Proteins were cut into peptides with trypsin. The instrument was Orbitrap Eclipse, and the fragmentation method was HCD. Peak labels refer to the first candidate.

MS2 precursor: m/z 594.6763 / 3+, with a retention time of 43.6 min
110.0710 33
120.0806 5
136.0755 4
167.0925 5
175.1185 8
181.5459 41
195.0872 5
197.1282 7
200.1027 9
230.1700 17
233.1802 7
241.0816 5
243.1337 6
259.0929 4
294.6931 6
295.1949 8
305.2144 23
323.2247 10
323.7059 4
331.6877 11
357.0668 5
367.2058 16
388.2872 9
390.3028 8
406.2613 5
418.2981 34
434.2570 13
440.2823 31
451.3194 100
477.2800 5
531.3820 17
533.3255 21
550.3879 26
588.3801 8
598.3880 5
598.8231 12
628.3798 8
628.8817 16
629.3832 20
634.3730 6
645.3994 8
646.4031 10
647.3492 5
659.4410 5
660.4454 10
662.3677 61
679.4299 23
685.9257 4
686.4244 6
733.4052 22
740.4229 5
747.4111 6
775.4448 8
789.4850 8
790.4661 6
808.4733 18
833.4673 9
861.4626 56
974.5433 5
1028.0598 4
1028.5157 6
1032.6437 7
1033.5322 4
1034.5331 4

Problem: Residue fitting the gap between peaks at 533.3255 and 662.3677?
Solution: The interval measures 129.0422 and matches glutamate (E), residue mass 129.0426.

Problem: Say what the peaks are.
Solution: y1 +K(+304.21) at 451.3194, y2 +V at 550.3879, y3 +E at 679.4299, y4 +E at 808.4733, b1 +(+304.21)-E at 434.2570, b2 +V at 533.3255, b3 +E at 662.3677, b4 +A at 733.4052, b5 +Q at 861.4626, b6 +L at 974.5433, y4-H2O at 790.4661, a1 at 406.2613, a3 at 634.3730, a5 at 833.4673, int(AQ) at 200.1027, int(EE-H2O) at 241.0816, int(LE) at 243.1337, int(EE) at 259.0929, intact tag at 305.2144

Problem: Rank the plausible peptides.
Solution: (+304.21)-EVEAQLEEVK(+304.21) (prob. 99%)

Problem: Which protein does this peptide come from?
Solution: Protein FAM184B (Fam184b, Q0KK56), residues 459 to 468.